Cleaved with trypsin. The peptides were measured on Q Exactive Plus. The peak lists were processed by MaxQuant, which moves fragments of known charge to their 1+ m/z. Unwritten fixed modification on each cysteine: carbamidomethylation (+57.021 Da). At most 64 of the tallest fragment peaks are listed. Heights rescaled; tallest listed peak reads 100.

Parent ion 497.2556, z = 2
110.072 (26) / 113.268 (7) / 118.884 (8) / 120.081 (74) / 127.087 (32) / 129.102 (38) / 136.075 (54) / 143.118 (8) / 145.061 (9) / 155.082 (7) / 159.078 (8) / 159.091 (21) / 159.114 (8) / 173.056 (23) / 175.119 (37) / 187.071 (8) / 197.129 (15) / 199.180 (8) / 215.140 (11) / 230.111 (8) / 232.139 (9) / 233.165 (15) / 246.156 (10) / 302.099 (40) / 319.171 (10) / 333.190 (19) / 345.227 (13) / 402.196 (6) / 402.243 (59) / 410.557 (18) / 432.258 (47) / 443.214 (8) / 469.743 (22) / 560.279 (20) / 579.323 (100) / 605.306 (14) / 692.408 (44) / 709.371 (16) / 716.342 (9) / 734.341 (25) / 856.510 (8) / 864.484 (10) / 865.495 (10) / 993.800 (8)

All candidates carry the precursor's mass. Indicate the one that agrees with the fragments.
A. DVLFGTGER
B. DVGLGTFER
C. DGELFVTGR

Which one? C, DGELFVTGR.

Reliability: high
Identified fragments:
ion	m/z
y5	579.323
immonium F	120.081
y4	432.258
y6	692.408
b3	302.099
y1	175.119
b2	173.056
y3	333.190
y2	232.139
a2	145.061
int. GE	187.071
int. TG	159.078